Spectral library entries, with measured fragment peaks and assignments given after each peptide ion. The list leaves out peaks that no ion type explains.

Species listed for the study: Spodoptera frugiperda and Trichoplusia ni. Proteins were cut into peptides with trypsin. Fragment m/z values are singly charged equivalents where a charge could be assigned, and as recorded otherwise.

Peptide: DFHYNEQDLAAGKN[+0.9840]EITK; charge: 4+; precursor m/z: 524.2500
120.081=9.1 immonium F,
129.103=51.6 y1-H2O+,
130.086=13.9 y1-NH3+,
136.076=17.2 immonium Y,
147.113=40.3 y1+,
235.109=9.0 a2+,
248.161=13.3 y2+,
300.157=7.8 int(DLA),
400.161=27.7 b3+,
490.291=14.7 y4+,
563.229=17.6 b4+,
605.316=41.9 y5+,
635.841=20.3 y12-H2O++,
677.267=40.5 b5+,
790.433=47.0 y7+,
806.312=9.2 b6+,
861.467=77.2 y8+,
932.506=100.0 y9+,
1045.590=34.4 y10+,
1049.397=24.7 b8+,
1160.616=69.3 y11+,
1271.659=32.4 y12-NH3+,
1288.682=14.8 y12+
How sure: 98%

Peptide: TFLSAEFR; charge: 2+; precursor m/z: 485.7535
120.081=8.3 immonium F,
158.093=1.4 y1-NH3+,
175.119=6.4 y1+,
201.123=1.8 int(LS),
221.129=89.7 a2+,
249.123=24.5 b2+,
322.188=11.4 y2+,
522.267=11.6 y4+,
591.290=1.5 y5-H2O+,
609.300=61.5 y5+,
704.370=2.2 y6-H2O+,
722.383=100.0 y6+
How sure: 99%

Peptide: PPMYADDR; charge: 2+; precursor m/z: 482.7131
136.076=4.1 immonium Y,
158.092=1.2 y1-NH3+,
167.118=2.0 a2+,
175.119=20.4 y1+,
195.113=1.3 b2+,
201.106=18.2 int(PM-CO),
229.101=12.1 int(PM),
235.107=3.8 int(YA),
273.120=2.5 y2-NH3+,
290.146=43.1 y2+,
326.156=2.0 b3+,
392.163=4.5 int(PMY),
405.173=3.6 y3+,
463.201=1.1 int(PMYA),
476.211=10.7 y4+,
578.232=5.8 int(PMYAD),
639.274=45.1 y5+,
675.282=11.2 b6+,
693.257=1.2 int(PMYADD),
770.314=42.6 y6+,
790.310=2.0 b7+,
850.338=1.3 y7-NH3+,
867.367=100.0 y7+,
964.419=22.8 parent+
How sure: 99%

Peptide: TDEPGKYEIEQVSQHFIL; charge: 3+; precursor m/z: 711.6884
120.081=15.4 immonium F,
132.102=16.7 y1+,
189.087=36.1 a2+,
217.082=100.0 b2+,
283.176=25.0 int(PGK),
318.130=4.9 a3+,
346.126=31.6 b3+,
353.157=24.7 int(SQH),
446.242=11.1 int(PGKY),
500.226=32.5 int(SQHF),
529.315=11.8 y4+,
575.282=23.4 int(PGKYE),
686.315=13.0 b12-H2O++,
688.365=32.6 int(PGKYEI),
744.399=25.4 y6+,
773.359=5.4 b7-H2O+,
791.356=5.2 b7+,
843.475=22.3 y7+,
920.408=30.9 b8+,
944.945=15.6 b16++,
971.533=5.1 y8+,
1033.488=18.6 b9+,
1162.532=20.1 b10+,
1290.575=11.0 b11+,
1741.808=19.1 b15+,
1787.929=18.4 y15+
How sure: 99%

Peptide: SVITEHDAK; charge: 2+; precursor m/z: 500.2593
129.102=5.5 y1-H2O+,
130.086=8.7 y1-NH3+,
147.113=5.9 y1+,
159.113=100.0 a2+,
187.108=40.5 b2+,
218.148=8.9 y2+,
333.176=8.0 y3+,
470.235=11.3 y4+,
483.184=9.9 int(TEHD),
700.323=54.2 y6+,
813.412=86.3 y7+
How sure: 99%